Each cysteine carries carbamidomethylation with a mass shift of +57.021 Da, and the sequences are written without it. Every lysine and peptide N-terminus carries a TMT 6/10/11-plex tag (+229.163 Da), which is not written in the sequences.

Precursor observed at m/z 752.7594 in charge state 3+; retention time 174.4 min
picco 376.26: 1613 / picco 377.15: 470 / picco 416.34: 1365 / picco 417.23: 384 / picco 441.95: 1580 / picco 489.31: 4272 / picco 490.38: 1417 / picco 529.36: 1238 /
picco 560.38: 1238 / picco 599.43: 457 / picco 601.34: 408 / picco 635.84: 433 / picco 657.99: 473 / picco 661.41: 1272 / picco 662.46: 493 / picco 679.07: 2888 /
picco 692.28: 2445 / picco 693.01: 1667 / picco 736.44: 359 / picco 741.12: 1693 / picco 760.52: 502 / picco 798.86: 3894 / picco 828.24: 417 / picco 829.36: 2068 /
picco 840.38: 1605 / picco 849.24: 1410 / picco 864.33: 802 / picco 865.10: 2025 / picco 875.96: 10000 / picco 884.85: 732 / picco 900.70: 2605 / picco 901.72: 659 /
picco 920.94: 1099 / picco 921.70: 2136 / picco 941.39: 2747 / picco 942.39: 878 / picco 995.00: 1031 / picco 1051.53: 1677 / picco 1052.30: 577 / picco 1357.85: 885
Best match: ALANVTTPGFLDQVALFIH (85%)
Formula: C103[13C]4H167N24[15N]O28
Monoisotopic mass: 2255.2517 Da
Explained intensity: 26%
Backbone bonds with an ion: 8 of 18
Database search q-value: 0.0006
Protein: COP9 signalosome complex subunit 3 (PAPYR_5380, A0ABQ8ULM5)
Protein positions: 63-81
Taxon: Paratrimastix pyriformis
Cleavage: one end was not made by the enzyme
Stretches of unproven order: A1-N4, V5-T7, P8-F10, D12-A15
Peak annotations:
picco 376.26: 1613 "unknown" / picco 377.15: 470 "unknown" / picco 416.34: 1365 "y3" / picco 417.23: 384 "y3 M+1" / picco 441.95: 1580 "unknown" / picco 489.31: 4272 "unknown" / picco 490.38: 1417 "unknown" / picco 529.36: 1238 "y4" /
picco 560.38: 1238 "unknown" / picco 599.43: 457 "b4" / picco 601.34: 408 "b10^2" / picco 635.84: 433 "unknown" / picco 657.99: 473 "b11^2" / picco 661.41: 1272 "unknown" / picco 662.46: 493 "unknown" / picco 679.07: 2888 "y12^2" /
picco 692.28: 2445 "unknown" / picco 693.01: 1667 "unknown" / picco 736.44: 359 "unknown" / picco 741.12: 1693 "unknown" / picco 760.52: 502 "unknown" / picco 798.86: 3894 "unknown" / picco 828.24: 417 "unknown" / picco 829.36: 2068 "b14^2 or y15^2" /
picco 840.38: 1605 "unknown" / picco 849.24: 1410 "unknown" / picco 864.33: 802 "unknown" / picco 865.10: 2025 "unknown" / picco 875.96: 10000 "unknown" / picco 884.85: 732 "unknown" / picco 900.70: 2605 "b7" / picco 901.72: 659 "b7 M+1" /
picco 920.94: 1099 "b16^2" / picco 921.70: 2136 "unknown" / picco 941.39: 2747 "unknown" / picco 942.39: 878 "unknown" / picco 995.00: 1031 "b17^2" / picco 1051.53: 1677 "b18^2" / picco 1052.30: 577 "unknown" / picco 1357.85: 885 "unknown"

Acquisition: In terms of species, the sample is from Paratrimastix pyriformis. The enzyme used for digestion was trypsin. Note that the data were acquired on Orbitrap Fusion with CID fragmentation. Fragment tolerance: 0.5 m/z.